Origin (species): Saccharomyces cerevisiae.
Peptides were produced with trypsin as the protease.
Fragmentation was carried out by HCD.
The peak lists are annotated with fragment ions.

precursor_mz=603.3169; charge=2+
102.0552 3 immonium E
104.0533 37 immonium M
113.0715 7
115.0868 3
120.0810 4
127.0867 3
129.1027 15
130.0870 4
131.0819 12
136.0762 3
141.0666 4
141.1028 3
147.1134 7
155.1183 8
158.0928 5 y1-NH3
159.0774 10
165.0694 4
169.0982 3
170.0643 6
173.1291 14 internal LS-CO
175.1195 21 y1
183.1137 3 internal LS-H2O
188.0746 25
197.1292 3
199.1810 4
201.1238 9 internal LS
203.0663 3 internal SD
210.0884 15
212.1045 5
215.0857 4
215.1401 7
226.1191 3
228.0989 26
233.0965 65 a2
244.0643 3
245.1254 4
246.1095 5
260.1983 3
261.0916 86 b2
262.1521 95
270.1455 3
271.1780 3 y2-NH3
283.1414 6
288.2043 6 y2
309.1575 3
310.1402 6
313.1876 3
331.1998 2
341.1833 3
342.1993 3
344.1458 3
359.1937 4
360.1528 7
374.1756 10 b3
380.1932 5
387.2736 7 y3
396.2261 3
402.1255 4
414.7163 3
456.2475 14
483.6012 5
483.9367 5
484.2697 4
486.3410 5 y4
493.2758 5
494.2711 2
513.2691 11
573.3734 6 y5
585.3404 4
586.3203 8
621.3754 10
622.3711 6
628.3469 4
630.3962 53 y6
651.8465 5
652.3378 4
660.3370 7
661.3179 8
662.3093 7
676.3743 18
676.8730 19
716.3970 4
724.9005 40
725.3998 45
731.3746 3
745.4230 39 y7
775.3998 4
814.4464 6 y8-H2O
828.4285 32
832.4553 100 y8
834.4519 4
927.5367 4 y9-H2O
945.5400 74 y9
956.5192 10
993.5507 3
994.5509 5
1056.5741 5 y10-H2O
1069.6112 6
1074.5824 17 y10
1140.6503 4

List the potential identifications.
MELSDGSVVIR [confident]

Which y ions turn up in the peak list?
y1, y2, y3, y4, y5, y6, y7, y8, y9 and y10.

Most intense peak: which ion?
Identity of m/z 832.4553: y8 - the last 8 residues (SDGSVVIR), charge 1+.

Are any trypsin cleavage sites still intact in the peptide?
None present.